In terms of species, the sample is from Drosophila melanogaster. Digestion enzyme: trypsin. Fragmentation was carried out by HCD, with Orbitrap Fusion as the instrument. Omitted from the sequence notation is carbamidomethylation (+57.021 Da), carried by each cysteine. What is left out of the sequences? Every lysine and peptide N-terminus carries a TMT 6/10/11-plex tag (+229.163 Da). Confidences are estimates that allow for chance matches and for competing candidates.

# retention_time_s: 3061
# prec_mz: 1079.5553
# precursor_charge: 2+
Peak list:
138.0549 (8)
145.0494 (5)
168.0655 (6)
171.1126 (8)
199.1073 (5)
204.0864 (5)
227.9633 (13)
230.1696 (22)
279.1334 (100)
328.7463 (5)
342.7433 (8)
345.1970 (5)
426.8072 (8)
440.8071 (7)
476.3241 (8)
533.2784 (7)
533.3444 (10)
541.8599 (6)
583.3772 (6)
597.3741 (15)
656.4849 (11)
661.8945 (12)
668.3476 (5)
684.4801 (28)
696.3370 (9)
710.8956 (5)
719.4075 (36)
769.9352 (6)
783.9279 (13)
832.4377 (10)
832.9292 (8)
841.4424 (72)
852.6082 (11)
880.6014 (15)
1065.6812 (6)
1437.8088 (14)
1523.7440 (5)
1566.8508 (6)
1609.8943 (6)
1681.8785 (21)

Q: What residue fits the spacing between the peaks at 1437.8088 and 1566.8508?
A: Subtraction gives 129.0420, which matches the residue mass of glutamate (E) (129.0426).

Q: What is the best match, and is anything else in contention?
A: PKPVANQEDEDPTPY
P(correct): 0.99

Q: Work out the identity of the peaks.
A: 279.13 -> y2 | 841.44 -> b11^2+ | 719.41 -> b9^2+ | 684.48 -> b2 | 230.17 -> whole tag | 1681.88 -> b11 | 597.37 -> b7^2+ | 880.60 -> b4 | 1437.81 -> b9 | 783.93 -> b10^2+ | 661.89 -> b8^2+ | 852.61 -> a4 | 656.48 -> a2 | 832.44 -> b11-H2O^2+ | 171.11 -> VA internal | 832.93 -> b11-NH3^2+ | 1566.85 -> b10 | 1065.68 -> b6 | 710.90 -> b9-NH3^2+ | 199.11 -> PT internal

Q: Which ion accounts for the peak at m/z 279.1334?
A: m/z: 279.1334 | Ion: y2 | Description: the last 2 residues (PY), charge 1+

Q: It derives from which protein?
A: Myosin heavy chain, muscle (Mhc, P05661), residues 2 to 16; it is shared, with other genes numbering 2.

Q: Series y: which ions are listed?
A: y2.

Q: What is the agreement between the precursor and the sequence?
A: From the calculated m/z, 1079.5571, an error of -1.6 ppm follows.